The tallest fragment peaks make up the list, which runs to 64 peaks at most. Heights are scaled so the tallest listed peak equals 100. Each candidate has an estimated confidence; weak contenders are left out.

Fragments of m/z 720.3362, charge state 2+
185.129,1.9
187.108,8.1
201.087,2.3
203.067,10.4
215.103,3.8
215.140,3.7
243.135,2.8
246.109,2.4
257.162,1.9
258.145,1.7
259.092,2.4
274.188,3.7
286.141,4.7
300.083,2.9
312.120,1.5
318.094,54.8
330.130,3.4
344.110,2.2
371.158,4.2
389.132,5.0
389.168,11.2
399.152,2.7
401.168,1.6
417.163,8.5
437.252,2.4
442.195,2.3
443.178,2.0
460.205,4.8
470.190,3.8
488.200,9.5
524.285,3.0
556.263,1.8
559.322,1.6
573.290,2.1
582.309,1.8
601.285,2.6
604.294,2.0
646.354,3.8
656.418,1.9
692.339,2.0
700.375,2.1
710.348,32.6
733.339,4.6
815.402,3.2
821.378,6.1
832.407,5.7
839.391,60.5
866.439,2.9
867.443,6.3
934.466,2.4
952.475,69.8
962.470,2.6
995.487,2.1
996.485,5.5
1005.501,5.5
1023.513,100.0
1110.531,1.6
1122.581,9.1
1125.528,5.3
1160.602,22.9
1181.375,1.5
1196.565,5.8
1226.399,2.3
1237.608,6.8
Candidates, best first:
#1 SDDVALEEGSYVR: 99%
Modifications: none
Calculated monoisotopic mass: 1438.6576 Da
Explained intensity: 80%
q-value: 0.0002
Protein match: Transcription elongation factor SPT5 (SPT5, P27692)
Protein's organism: Saccharomyces cerevisiae
Precursor neutral mass: 1438.658 Da
Identified fragments:
1023.513	y9
952.475	y8
839.391	y7
318.094	b3
710.348	y6
389.168	a4
203.067	b2
488.200	b5
1122.581	y10
417.163	b4
187.108	internal-DV-CO
1237.608	y11
821.378	y7-H2O
1005.501	y9-H2O
460.205	a5
286.141	internal-DVA
215.103	internal-DV
470.190	b5-H2O
215.140	internal-LE-CO
274.188	y2
330.130	internal-DDV
524.285	y4
300.083	b3-H2O
243.135	internal-LE
399.152	b4-H2O
601.285	b6
437.252	y3
934.466	y8-H2O
259.092	internal-EE
573.290	a6
692.339	y6-H2O
257.162	y2-NH3
185.129	internal-AL
401.168	internal-DDVA

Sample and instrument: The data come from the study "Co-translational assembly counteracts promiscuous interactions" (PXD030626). The sample was prepared from Saccharomyces cerevisiae. Conditions of this sample: material: affinity pull-down eluate. Protease used: trypsin. Data acquired on Orbitrap Fusion Lumos. Peaks come from MaxQuant's processed lists, in which most multiply charged fragments are given as 1+.